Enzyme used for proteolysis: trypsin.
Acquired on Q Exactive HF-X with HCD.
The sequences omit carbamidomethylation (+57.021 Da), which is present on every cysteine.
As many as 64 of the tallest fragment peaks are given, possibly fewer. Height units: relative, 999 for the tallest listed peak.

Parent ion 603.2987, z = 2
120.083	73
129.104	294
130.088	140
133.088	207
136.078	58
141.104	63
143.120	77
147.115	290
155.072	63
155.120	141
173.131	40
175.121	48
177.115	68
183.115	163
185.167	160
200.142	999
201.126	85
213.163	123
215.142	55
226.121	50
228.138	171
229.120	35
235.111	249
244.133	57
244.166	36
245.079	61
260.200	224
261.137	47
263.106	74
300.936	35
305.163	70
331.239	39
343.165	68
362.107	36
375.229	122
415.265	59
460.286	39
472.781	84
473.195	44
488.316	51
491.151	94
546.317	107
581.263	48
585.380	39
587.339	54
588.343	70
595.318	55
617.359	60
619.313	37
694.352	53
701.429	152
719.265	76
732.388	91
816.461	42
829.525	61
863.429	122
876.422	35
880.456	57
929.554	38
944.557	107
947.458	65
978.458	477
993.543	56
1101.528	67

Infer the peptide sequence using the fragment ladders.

The precursor's neutral mass is 1204.583 Da, given m/z 603.2987 and charge 2+.

The y-ion series, read from the C-terminus, with a start of 19.018 (water plus a proton):
y1 147.115: +128.097 = K
y2 260.200: +113.085 = L/I
y3 375.229: +115.029 = D
y4 488.316: +113.087 = L/I
y5 617.359: +129.043 = E
y6 732.388: +115.029 = D
y7 863.429: +131.041 = M
y8 978.458: +115.029 = D
MH+ - last y ion: 227.13 = possibly A + R, or L/I + N, or Q + V

Series: b; read from: N-terminus; start: a proton (1.007):
b2 228.138: +227.131 = possibly A + R, or L/I + N, or Q + V
b3 343.165: +115.027 = D

Sequence with mass gaps: [227.131 Da]DMDELDLK. L is written for L/I.

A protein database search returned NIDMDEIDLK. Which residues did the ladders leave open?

- NI: calculated 227.127, observed 227.131
Whole peptide: calculated 1204.565 Da, measured 1204.583.

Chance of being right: 99%
Fragment ions:
y1-H2O: 129.104
y1-NH3: 130.088
y1: 147.115
a2: 200.142
int ID-CO: 201.126
b2: 228.138
int ID: 229.120
int DE: 245.079
y2: 260.200
b3: 343.165
int DMD: 362.107
y3: 375.229
int DEID: 473.195
y4: 488.316
int DMDE: 491.151
y5: 617.359
y6: 732.388
y7: 863.429
y8: 978.458